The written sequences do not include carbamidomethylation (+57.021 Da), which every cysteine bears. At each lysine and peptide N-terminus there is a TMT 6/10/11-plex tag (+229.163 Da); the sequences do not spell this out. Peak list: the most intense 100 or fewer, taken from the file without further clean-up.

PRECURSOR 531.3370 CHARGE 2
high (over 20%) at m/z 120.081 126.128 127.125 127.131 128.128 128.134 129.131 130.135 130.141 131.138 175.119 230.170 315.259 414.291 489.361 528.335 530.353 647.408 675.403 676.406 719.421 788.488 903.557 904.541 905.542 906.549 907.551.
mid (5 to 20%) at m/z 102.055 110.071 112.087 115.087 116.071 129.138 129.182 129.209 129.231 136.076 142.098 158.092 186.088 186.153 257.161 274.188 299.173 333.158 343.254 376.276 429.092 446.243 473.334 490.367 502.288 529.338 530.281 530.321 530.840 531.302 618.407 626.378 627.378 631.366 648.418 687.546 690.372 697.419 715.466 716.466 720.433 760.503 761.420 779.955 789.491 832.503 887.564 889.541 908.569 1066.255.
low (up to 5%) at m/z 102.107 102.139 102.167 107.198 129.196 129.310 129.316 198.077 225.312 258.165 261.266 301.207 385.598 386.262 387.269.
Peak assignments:
- 175.119: y1
- 274.188: y2
- 387.269: y3
- 719.421: y6
- 343.254: b1
- 414.291: b2
- 528.335: b3
- 675.403: b4
- 788.488: b5
- 887.564: b6
- 158.092: y1-NH3
- 257.161: y2-NH3
- 315.259: a1
- 647.408: a4
- 186.088: internal AN
- 333.158: internal ANF
- 446.243: internal ANFL
- 112.087: imm R-NH3
- 120.081: imm F
- 230.170: tag ion
- 126.128: reporter
- 127.125: reporter
- 127.131: reporter
- 128.128: reporter
- 128.134: reporter
- 129.131: reporter
- 129.138: reporter
- 130.135: reporter
- 130.141: reporter
- 131.138: reporter
- 258.165: y2-NH3 isotope
- 529.338: b3 isotope
- 676.406: b4 isotope
- 789.491: b5 isotope
Peptide: LANFLVR - secure
Mods: only the fixed ones | Chemical formula: C47[13C]4H85N12[15N]O11 | Precursor error: -0.1 ppm | Protein: Islet amyloid polypeptide (Iapp, P12969) | Residues whose order the peaks leave open: none

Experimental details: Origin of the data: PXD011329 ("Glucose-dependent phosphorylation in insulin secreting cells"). Material from Rattus norvegicus was analysed. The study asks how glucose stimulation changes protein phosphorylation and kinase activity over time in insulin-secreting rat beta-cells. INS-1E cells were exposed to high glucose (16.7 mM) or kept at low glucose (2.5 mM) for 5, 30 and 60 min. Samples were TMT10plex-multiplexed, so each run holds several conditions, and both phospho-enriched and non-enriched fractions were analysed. Recorded for this sample: strain: INS-1E; material: cell lysate; medium: Krebs-Ringer bicarbonate HEPES buffer; multiplexed conditions: high glucose 16.7 mM and low glucose 2.5 mM at 5, 30 and 60 min. Proteolysis was carried out with trypsin. What were the spectra measured on? LTQ Orbitrap Elite.